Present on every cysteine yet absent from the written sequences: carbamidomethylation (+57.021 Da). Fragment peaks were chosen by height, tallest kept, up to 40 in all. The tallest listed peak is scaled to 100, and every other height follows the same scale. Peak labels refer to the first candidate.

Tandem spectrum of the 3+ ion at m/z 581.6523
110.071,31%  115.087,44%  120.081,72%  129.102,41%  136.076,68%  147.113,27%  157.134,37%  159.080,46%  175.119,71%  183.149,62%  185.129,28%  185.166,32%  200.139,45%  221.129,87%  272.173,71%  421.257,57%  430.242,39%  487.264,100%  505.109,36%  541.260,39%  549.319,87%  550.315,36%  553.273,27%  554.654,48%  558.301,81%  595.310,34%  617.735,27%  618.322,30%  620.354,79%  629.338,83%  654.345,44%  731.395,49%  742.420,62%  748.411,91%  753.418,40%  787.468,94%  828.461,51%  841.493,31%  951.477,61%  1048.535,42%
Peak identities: 175.119 = y1 +R | 430.242 = y4 +PGT | 487.264 = y5 +G | 558.301 = y6 +A | 629.338 = y7 +A | 742.420 = y8 +L | 841.493 = y9 +V | 221.129 = a2 | 541.260 = PGDTAV internal | 120.081 = immonium F
Proposed sequence: TFPGDTAVLVLAAGPGTR
Confidence in the match: probable
Theoretical neutral mass: 1741.9363 Da; Cleavages seen: 7 of 17; Protein: Bifunctional protein GlmU (glmU, P9WMN3); Position in protein: 2-19; Species: Mycobacterium tuberculosis; Stretches of unproven order: T1-L9, P15-T17

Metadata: The biological material was derived from Mycobacterium tuberculosis H37Rv. Digestion: trypsin. Data were collected on Orbitrap Eclipse.